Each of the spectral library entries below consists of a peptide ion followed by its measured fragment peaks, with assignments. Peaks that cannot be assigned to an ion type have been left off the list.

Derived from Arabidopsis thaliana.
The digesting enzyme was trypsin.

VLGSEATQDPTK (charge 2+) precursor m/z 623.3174
147.112 5 y1
171.112 2 LG internal
185.164 32 a2
213.159 14 b2
217.079 1 SE internal
230.149 1 y2-H2O
248.160 2 y2
256.091 1 GSE-H2O internal
258.143 3 LGS internal
270.179 3 b3
274.102 1 GSE internal
327.202 1 y3-H2O
345.139 4 TQD internal
345.212 24 y3
460.237 7 y4
564.776 2 y11-H2O^2+
571.266 1 y5-NH3
588.300 2 y5
689.349 12 y6
760.380 19 y7
889.419 14 y8
976.457 12 y9
1015.464 10 y10-H2O
1033.475 100 y10
1146.562 10 y11
P(correct): 99%

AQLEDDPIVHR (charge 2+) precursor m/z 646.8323
158.092 2 y1-NH3
175.118 21 y1
183.075 20 b2-NH3
185.092 7 DP-CO internal
200.102 38 b2
213.086 1 DP internal
215.138 7 LE-CO internal
237.133 2 VH internal
243.133 7 LE internal
295.151 3 y2-NH3
312.176 14 y2
313.186 6 b3
371.191 2 QLE internal
411.245 10 y3
473.184 3 LEDD internal
524.331 3 y4
547.281 3 y9^2+
602.303 5 y10-H2O^2+
604.356 2 y5-NH3
621.380 100 y5
736.405 14 y6
851.430 28 y7
980.477 41 y8
1093.556 57 y9
P(correct): 99%